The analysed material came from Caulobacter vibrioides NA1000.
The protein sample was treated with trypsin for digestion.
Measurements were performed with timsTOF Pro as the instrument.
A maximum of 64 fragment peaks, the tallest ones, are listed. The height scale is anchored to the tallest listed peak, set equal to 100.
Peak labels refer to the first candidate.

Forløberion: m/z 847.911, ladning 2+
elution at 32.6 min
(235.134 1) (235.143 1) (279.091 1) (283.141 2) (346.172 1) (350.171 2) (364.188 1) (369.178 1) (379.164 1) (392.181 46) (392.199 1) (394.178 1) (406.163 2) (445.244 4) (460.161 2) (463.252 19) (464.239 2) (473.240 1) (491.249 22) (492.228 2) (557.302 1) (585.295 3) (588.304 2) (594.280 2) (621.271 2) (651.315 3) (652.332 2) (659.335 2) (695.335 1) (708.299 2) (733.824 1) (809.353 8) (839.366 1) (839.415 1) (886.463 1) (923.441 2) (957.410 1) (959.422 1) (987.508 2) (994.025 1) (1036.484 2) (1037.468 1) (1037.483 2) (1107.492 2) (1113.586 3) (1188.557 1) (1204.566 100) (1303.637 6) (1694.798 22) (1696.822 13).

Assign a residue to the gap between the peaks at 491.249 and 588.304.
A gap of 97.055 fits proline (P), residue mass 97.053.

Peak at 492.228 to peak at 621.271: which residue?
For a gap of 129.043, the match is glutamate (E), with residue mass 129.043.

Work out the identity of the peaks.
283.141: int PAN
364.188: a3
392.181: b3
463.252: a4
473.240: b4-H2O
491.249: b4
492.228: y4
588.304: b5
594.280: y11-NH3++
621.271: y5
652.332: y12++
659.335: b6
708.299: y6
809.353: y7
886.463: b8
987.508: b9
1036.484: y9
1037.483: y9 isotope
1204.566: y11
1303.637: y12
1694.798: parent

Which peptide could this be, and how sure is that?
LDYVPANITSEEDTK
Certainty: 0.99

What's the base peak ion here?
Assignment for m/z 1204.566: y11, i.e. the last 11 residues (PANITSEEDTK), charge 1+.

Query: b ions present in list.
b3, b4, b5, b6, b8 and b9.